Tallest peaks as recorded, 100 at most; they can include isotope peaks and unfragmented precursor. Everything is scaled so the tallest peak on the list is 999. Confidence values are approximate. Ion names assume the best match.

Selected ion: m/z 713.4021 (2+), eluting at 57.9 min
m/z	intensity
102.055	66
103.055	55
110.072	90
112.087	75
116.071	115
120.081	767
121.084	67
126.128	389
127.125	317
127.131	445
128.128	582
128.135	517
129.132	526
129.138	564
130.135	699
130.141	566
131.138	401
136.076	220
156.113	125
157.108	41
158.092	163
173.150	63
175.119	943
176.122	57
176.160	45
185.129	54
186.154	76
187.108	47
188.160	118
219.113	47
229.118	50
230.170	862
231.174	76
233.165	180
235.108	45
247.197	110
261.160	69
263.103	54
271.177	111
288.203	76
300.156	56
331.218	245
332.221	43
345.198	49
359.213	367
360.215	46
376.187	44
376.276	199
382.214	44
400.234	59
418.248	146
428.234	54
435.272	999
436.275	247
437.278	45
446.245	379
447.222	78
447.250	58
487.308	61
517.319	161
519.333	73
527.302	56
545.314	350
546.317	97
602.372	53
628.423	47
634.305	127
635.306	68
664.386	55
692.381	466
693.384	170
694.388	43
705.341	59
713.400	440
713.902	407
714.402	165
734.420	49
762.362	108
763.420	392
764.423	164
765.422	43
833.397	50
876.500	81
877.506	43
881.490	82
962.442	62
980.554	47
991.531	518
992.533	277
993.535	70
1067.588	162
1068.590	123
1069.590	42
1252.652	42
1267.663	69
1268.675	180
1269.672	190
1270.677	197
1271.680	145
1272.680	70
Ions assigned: y3 at 435.272, y1 at 175.119, intact tag at 230.170, imm. F at 120.081, reporter ion at 130.135, reporter ion at 128.128, reporter ion at 130.141, reporter ion at 129.138, reporter ion at 129.132, b7 at 991.531, reporter ion at 128.135, b4 at 692.381, reporter ion at 127.131, precursor^2+ at 713.400, precursor^2+ isotope at 713.902, reporter ion at 131.138, b5 at 763.420, reporter ion at 126.128, b2 at 446.245, b1 at 359.213, b3 at 545.314, reporter ion at 127.125, b7 isotope at 992.533, y3 isotope at 436.275, a1 at 331.218, int FL-CO at 233.165, b4 isotope at 693.384, precursor^2+ 2nd isotope at 714.402, b5 isotope at 764.423, y1-NH3 at 158.092, y9 at 1067.588, a3 at 517.319, a2 at 418.248, y9 isotope at 1068.590, y2-NH3 at 271.177, b3 isotope at 546.317, y7 at 881.490, b6 at 876.500, int FALD at 447.222, intact tag isotope at 231.174, y2 at 288.203, imm. R-NH3 at 112.087, b7 2nd isotope at 993.535, int FL at 261.160, imm. F isotope at 121.084, imm. E at 102.055, b2 isotope at 447.250, y1 isotope at 176.122, int ALD at 300.156, b3-H2O at 527.302, a4 at 664.386, int DF at 263.103, b2-H2O at 428.234, int AL at 185.129, int LD at 229.118, y6 at 734.420, int SV at 187.108, y8 at 980.554, int FA at 219.113, b1 isotope at 360.215, int DF-CO at 235.108, y3 2nd isotope at 437.278, int LDF at 376.187, a1 isotope at 332.221, b4 2nd isotope at 694.388, b5 2nd isotope at 765.422, b6 isotope at 877.506, y9 2nd isotope at 1069.590, y1-H2O at 157.108
Assignment: [TMT6plex]-ESVFALDFLR
P(correct): 99%
Competing matches: none found
Modifications: a TMT 6/10/11-plex tag on the N-terminus
Formula: C64[13C]4H105N14[15N]O18
Theoretical neutral mass: 1424.7867 Da
Bonds covered: 9 of 9
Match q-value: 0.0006
Source protein: Surfeit locus protein 6 (Surf6, P70279)
Protein positions: 107-116
Taxon: Mus musculus
Measured neutral mass: 1424.790 Da

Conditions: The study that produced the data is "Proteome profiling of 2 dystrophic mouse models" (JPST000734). The sample under study is from Mus musculus. Sample conditions: strain: C57BL/6 background; material: tibialis anterior muscle; health: mixed: healthy and Duchenne muscular dystrophy models; time: 80 weeks of age; multiplexed genotypes: wild type, mdx, mdx52 (3 mice each); fraction: IEF fraction 34. Digest: trypsin. Instrument: Q Exactive, HCD.